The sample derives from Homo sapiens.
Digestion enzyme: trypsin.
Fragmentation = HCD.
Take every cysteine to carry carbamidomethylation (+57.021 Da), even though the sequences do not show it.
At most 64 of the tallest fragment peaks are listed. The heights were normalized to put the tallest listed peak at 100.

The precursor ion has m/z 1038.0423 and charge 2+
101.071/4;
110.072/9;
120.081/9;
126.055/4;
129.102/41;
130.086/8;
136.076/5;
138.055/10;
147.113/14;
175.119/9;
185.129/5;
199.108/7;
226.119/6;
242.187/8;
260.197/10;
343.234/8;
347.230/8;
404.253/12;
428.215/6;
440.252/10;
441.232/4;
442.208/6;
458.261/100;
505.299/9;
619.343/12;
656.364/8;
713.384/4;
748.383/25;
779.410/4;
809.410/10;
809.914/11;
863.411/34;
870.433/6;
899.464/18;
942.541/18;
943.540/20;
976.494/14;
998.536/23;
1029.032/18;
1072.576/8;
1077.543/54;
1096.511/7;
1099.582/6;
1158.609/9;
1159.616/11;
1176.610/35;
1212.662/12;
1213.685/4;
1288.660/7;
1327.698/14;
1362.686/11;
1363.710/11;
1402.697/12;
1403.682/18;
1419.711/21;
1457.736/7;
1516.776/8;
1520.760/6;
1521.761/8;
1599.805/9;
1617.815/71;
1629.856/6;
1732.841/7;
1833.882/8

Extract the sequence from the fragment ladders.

From precursor m/z 1038.0423 and charge 2+, the neutral mass comes to 2074.070 Da.

For the y series, read from the C-terminus and start from water plus a proton (19.018):
y1 147.113: +128.095 = K
y2 260.197: +113.084 = L/I
y3 347.230: +87.033 = S
y4 404.253: +57.023 = G
y5 505.299: +101.046 = T
y6 619.343: +114.044 = N
y7 748.383: +129.040 = E
y8 863.411: +115.028 = D
y9 976.494: +113.083 = L/I
y10 1077.543: +101.049 = T
y11 1176.610: +99.067 = V
y12 1362.686: +186.076 = W
y13 1419.711: +57.025 = G
y14 1520.760: +101.049 = T
y15 1617.815: +97.055 = P
y16 1732.841: +115.026 = D
y17 1833.882: +101.041 = T
From the last y ion to the whole peptide (MH+): 241.20 = tentatively K + L/I, order unknown

b series read N-terminus first; origin at a proton (1.007):
b2 242.187: +241.180 = tentatively K + L/I, order unknown
b3 343.234: +101.047 = T
b4 458.261: +115.027 = D
b6 656.364: +198.103 = tentatively P + T, order unknown
b7 713.384: +57.020 = G
b8 899.464: +186.080 = W
b9 998.536: +99.072 = V
b10 1099.582: +101.046 = T
b11 1212.662: +113.080 = L/I
b12 1327.698: +115.036 = D

From these steps alone: (241.180 Da)TDPTGWVTLDENTGSLK. Leu and Ile weigh the same, so both are written L.

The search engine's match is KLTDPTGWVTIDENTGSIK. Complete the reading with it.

KL weighs 241.179, for the gap of 241.180.
The peptide's calculated mass is 2074.058 Da.

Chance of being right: 0.99
Ion assignments:
ion	m/z
y1	147.113
y2	260.197
y3	347.230
y4	404.253
y5	505.299
y6	619.343
y7	748.383
y8	863.411
y9	976.494
y10	1077.543
y11	1176.610
y12	1362.686
y13	1419.711
y14	1520.760
y15	1617.815
y15^2+	809.410
y16	1732.841
y17	1833.882
b2	242.187
b3	343.234
b4	458.261
b6	656.364
b7	713.384
b8	899.464
b9	998.536
b10	1099.582
b11	1212.662
b12	1327.698
y1-H2O	129.102
y1-NH3	130.086
y11-H2O	1158.609
y13-NH3	1402.697
y15-H2O	1599.805
b4-H2O	440.252
b4-NH3	441.232
prec-H2O^2+	1029.032
internal PT	199.108
internal PTGW	442.208
y15^2+ isotope	809.914
y11-H2O isotope	1159.616
y14 isotope	1521.761